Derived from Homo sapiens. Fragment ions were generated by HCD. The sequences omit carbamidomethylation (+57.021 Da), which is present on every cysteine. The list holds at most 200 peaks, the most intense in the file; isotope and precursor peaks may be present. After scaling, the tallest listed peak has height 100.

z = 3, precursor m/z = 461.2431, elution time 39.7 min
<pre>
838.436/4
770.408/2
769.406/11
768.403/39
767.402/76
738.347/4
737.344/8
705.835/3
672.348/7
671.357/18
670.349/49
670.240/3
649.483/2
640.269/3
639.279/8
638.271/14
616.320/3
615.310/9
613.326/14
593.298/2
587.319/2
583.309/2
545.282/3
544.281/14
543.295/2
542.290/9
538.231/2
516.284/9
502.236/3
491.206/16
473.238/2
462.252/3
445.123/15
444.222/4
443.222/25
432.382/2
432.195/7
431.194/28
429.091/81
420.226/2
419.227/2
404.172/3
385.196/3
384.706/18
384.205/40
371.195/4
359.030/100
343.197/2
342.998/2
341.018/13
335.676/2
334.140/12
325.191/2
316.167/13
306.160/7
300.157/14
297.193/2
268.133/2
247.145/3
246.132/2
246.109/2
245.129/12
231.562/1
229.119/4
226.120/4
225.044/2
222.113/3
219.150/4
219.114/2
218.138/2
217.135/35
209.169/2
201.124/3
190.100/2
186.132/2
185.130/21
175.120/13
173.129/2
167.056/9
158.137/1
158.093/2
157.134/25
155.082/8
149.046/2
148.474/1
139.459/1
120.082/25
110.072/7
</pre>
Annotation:
| m/z | ion |
|---|---|
| 175.120 | y1 |
| 306.160 | y2 |
| 443.222 | y3 |
| 222.113 | y3²⁺ |
| 542.290 | y4 |
| 613.326 | y5 |
| 670.349 | y6 |
| 335.676 | y6²⁺ |
| 767.402 | y7 |
| 384.205 | y7²⁺ |
| 838.436 | y8 |
| 245.129 | b2 |
| 316.167 | b3 |
| 431.194 | b4 |
| 544.281 | b5 |
| 615.310 | b6 |
| 158.093 | y1-NH3 |
| 217.135 | a2 |
| 516.284 | a5 |
| 587.319 | a6 |
| 155.082 | int PG |
| 157.134 | int LA-CO |
| 185.130 | int LA |
| 201.124 | int DL-CO |
| 219.114 | int FA |
| 226.120 | int APG |
| 229.119 | int DL |
| 300.157 | int ADL |
| 325.191 | int PGAV |
| 334.140 | int FAD |
| 371.195 | int ADLA |
| 110.072 | immonium H |
| 120.082 | immonium F |
| 158.137 | int LA-CO 13C |
| 186.132 | int LA 13C |
| 218.138 | a2 13C |
| 246.132 | b2 13C |
| 384.706 | y7²⁺ 13C |
| 432.195 | b4 13C |
| 444.222 | y3 13C |
| 543.295 | y4 13C |
| 545.282 | b5 13C |
| 671.357 | y6 13C |
| 768.403 | y7 13C |
| 769.406 | y7 13C2 |
| 770.408 | y7 13C3 |
Assignment: PFADLAPGAVHMR [very high, 99%]
Modifications: none
Formula: C62H96N18O16S
Monoisotopic mass: 1380.6972 Da
Share of listed intensity explained: 64%
Bonds covered: 11 of 12
Source protein: Ribonuclease P protein subunit p25 (RPP25, Q9BUL9)
Residues: 27-39
Taxon: Homo sapiens
Measured neutral mass: 1380.707 Da